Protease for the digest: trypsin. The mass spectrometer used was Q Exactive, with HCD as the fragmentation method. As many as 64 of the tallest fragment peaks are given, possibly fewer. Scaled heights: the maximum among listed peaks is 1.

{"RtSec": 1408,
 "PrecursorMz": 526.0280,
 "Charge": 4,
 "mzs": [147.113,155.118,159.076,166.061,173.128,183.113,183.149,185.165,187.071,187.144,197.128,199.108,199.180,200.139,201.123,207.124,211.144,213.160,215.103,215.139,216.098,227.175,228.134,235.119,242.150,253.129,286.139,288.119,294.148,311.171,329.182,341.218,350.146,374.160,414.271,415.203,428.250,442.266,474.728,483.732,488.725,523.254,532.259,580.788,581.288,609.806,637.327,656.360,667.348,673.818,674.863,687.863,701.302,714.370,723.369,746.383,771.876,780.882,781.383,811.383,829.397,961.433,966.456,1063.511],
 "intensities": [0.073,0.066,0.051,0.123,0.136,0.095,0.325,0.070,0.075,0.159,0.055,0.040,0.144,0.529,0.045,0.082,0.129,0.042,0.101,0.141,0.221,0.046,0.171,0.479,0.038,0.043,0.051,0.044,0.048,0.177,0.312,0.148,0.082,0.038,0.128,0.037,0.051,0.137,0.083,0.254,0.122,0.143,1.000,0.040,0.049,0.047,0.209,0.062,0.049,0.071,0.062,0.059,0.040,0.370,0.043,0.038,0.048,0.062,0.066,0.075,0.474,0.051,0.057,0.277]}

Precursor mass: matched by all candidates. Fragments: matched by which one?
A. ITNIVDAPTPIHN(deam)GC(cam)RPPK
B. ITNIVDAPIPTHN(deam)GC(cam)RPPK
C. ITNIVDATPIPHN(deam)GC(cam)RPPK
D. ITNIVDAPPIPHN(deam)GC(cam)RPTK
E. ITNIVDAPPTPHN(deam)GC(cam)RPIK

Option C. Counting the matched b and y ions gives 14 for A, 14 for B, 16 for C, 8 for D and 8 for E.

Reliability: very strong
Assigned peaks: 147.113 (y1), 159.076 (internal-DA-28), 183.149 (internal-PI-28), 185.165 (internal-IV-28), 187.071 (internal-DA), 187.144 (a2), 197.128 (b2-18), 199.108 (internal-TP), 200.139 (internal-NI-28), 207.124 (internal-PH-28), 211.144 (internal-PI), 213.160 (internal-IV), 215.103 (internal-VD), 215.139 (b2), 216.098 (internal-TN), 228.134 (internal-NI), 235.119 (internal-PH), 286.139 (internal-VDA), 288.119 (internal-DAT), 311.171 (b3-18), 329.182 (b3), 341.218 (y3), 350.146 (internal-PHN(deam)), 374.160 (internal-GC(cam)R), 414.271 (a4), 415.203 (y7^2+), 428.250 (internal-TNIV), 442.266 (b4), 483.732 (y8^2+), 532.259 (y9^2+), 637.327 (y11^2+), 656.360 (b6), 714.370 (y6), 723.369 (y13^2+), 771.876 (y14-18^2+), 780.882 (y14^2+), 781.383 (y14^2+ 13C), 829.397 (y7), 966.456 (y8), 1063.511 (y9)